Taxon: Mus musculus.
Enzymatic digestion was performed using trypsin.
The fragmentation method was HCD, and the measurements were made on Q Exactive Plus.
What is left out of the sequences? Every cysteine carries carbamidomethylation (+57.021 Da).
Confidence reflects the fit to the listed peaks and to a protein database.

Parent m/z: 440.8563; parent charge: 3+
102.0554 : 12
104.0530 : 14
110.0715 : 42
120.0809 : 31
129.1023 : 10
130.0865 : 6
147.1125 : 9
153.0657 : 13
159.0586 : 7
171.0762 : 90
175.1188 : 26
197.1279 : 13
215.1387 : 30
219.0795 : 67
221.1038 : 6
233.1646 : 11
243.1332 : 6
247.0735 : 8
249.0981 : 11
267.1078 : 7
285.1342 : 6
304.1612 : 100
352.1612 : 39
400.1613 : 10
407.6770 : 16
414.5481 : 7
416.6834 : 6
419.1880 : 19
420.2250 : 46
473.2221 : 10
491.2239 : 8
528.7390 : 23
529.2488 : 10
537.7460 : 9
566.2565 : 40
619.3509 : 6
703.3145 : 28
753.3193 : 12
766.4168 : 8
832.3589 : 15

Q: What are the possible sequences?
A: DMELEHFDER (confidence 0.99)

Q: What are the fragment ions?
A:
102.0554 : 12 imm(E)
104.0530 : 14 imm(M)
110.0715 : 42 imm(H)
120.0809 : 31 imm(F)
129.1023 : 10 ?
130.0865 : 6 ?
147.1125 : 9 ?
153.0657 : 13 ?
159.0586 : 7 ?
171.0762 : 90 ?
175.1188 : 26 y1
197.1279 : 13 ?
215.1387 : 30 int(EL-CO)
219.0795 : 67 a2
221.1038 : 6 ?
233.1646 : 11 ?
243.1332 : 6 int(EL)
247.0735 : 8 b2
249.0981 : 11 int(EH-H2O)
267.1078 : 7 int(EH)
285.1342 : 6 int(HF)
304.1612 : 100 y2
352.1612 : 39 y5^2
400.1613 : 10 int(HFD)
407.6770 : 16 y6-H2O^2
414.5481 : 7 ?
416.6834 : 6 y6^2
419.1880 : 19 y3
420.2250 : 46 ?
473.2221 : 10 y7^2
491.2239 : 8 ?
528.7390 : 23 y8-H2O^2
529.2488 : 10 ?
537.7460 : 9 y8^2
566.2565 : 40 y4
619.3509 : 6 ?
703.3145 : 28 y5
753.3193 : 12 ?
766.4168 : 8 ?
832.3589 : 15 y6